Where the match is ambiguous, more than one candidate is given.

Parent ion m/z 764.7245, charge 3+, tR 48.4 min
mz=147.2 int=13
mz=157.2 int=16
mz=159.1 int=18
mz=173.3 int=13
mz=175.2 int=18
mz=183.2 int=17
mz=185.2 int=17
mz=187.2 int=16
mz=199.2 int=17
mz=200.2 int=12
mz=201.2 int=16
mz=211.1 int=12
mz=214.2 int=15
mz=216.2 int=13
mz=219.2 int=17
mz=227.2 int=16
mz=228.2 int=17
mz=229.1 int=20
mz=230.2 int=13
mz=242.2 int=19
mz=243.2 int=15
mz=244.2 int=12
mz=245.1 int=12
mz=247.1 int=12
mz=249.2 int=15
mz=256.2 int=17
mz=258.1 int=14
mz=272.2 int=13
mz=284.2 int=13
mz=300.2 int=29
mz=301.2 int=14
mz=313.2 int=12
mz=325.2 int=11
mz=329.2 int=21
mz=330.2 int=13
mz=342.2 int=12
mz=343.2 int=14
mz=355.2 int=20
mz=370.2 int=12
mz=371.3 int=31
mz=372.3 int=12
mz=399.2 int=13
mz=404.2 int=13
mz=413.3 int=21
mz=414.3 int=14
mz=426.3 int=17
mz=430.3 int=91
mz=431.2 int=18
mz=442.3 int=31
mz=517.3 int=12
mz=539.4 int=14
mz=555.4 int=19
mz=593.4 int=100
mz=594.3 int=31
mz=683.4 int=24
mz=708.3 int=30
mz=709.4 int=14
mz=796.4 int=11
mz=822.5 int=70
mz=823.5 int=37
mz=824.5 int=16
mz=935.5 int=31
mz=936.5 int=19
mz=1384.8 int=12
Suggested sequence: AALDAIQILGGNGYINDYPTGR
Est. probability: 99%
Other possibilities: none in contention
Mods: none | Calculated mass: 2291.1546 Da | Matched intensity: 52% | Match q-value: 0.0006 | Taxon: Apis mellifera
Fragment assignments: {"y5": 593.4, "y4": 430.3, "y7": 822.5, "y7+i": 823.5, "y5+i": 594.3, "b5": 442.3, "y8": 935.5, "b4": 371.3, "y6": 708.3, "b7": 683.4, "y4-17": 413.3, "y8+i": 936.5, "b6": 555.4, "y4+i": 431.2, "y1": 175.2, "a3": 228.2, "b3": 256.2, "y1-18": 157.2, "y2-18": 214.2, "y6+i": 709.4, "a4": 343.2, "b8 or y15-18^2": 796.4}

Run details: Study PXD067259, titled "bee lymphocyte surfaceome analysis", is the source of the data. The sample is from Apis mellifera. The sample: material: hemocytes; extract: cell-surface tryptic shaving peptides. Cleaved with trypsin. The fragmentation method was HCD, and the measurements were made on Orbitrap Exploris 240. Fragment m/z values are accurate only to about 0.5.